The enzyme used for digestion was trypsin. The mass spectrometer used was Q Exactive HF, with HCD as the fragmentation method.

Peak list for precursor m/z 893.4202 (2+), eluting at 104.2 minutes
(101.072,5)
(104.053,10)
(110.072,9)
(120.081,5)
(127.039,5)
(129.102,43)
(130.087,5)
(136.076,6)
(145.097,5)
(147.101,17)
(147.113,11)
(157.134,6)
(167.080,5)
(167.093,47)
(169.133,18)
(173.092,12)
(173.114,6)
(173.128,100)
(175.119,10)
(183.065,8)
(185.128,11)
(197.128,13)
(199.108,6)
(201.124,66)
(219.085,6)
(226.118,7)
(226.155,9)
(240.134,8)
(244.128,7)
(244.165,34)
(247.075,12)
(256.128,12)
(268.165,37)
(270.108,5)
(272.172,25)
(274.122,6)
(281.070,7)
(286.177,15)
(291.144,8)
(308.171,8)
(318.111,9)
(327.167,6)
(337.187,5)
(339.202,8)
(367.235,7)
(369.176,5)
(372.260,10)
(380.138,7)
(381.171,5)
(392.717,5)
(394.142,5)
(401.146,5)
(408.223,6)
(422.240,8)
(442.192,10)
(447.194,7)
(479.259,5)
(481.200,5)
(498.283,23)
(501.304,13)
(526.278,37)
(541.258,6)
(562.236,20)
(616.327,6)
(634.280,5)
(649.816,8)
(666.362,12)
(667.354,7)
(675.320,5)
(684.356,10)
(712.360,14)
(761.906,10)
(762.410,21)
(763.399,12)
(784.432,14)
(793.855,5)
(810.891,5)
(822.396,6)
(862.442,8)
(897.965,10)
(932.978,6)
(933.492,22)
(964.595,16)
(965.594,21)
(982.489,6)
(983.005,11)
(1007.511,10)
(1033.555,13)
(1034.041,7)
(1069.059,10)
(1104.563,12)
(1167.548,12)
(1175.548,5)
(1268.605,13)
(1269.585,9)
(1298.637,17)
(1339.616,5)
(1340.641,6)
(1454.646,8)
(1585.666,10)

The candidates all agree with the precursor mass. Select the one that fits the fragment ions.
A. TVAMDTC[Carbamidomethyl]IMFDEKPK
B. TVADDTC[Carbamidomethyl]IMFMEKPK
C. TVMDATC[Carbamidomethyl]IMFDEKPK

Select C (TVMDATC[Carbamidomethyl]IMFDEKPK).

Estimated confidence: very strong, 99%
Ions assigned: imm M 104.05 | imm F 120.08 | y(1)-18 129.10 | y(1)-17 130.09 | y(1) 147.11 | a(2) 173.13 | b(2) 201.12 | y(2)-18 226.16 | y(2) 244.17 | int MDA 318.11 | y(3) 372.26 | int MFD 394.14 | b(4) 447.19 | y(4) 501.30 | y(5) 616.33 | y(6) 763.40 | y(8) 1007.51 | y(9) 1167.55 | y(10) 1268.61 | y(11) 1339.62 | y(12) 1454.65